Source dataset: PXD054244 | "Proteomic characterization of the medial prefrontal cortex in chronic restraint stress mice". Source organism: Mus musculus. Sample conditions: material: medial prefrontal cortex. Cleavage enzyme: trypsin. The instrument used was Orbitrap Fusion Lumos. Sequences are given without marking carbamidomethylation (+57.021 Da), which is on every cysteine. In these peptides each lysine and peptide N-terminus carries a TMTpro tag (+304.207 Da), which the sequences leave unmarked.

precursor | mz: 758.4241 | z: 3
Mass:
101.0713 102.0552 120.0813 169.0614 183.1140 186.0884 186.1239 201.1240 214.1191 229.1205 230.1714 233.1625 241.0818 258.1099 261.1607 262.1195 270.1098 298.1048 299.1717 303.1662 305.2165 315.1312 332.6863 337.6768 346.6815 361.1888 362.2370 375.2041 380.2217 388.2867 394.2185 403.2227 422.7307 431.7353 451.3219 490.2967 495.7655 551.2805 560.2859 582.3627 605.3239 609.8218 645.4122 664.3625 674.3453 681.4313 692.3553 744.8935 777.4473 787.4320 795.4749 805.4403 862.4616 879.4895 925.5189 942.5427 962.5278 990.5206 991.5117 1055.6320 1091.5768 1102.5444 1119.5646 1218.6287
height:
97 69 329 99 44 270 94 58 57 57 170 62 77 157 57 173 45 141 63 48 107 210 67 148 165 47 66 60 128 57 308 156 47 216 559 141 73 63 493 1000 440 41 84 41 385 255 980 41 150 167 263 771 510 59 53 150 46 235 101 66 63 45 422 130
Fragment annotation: 451.32 (y1) | 582.36 (y2) | 681.43 (y3) | 795.47 (y4) | 942.54 (y5) | 1055.63 (y6) | 362.24 (b1) | 490.30 (b2) | 605.32 (b3) | 692.36 (b4) | 805.44 (b5) | 862.46 (b6) | 990.52 (b7) | 1119.56 (b8) | 1218.63 (b9) | 925.52 (y5-NH3) | 674.35 (b4-H2O) | 787.43 (b5-H2O) | 1102.54 (b8-NH3) | 664.36 (a4) | 777.45 (a5) | 962.53 (a7) | 183.11 (internal SL-H2O) | 186.09 (internal GQ) | 186.12 (internal NV-CO) | 201.12 (internal SL) | 214.12 (internal NV) | 229.12 (internal EV) | 258.11 (internal QE) | 261.16 (internal LF) | 262.12 (internal FN) | 299.17 (internal LGQ) | 315.13 (internal GQE) | 361.19 (internal FNV) | 375.20 (internal LFN) | 101.07 (immonium Q) | 102.06 (immonium E) | 120.08 (immonium F) | 305.22 (tag ion)
Best candidate: GQDSLGQEVLFNVMK
ID confidence: near certain
Next best: nothing close
Molecular formula: C88[13C]14H167N21[15N]4O30S
Theoretical neutral mass: 2272.2382 Da
Intensity explained: 75%
Protein: Ecotropic viral integration site 5 like (Evi5l, H3BKQ3)
Position in protein: 170-184
Organism: Mus musculus
Neutral mass: 2272.250 Da
Residues whose order the peaks leave open: none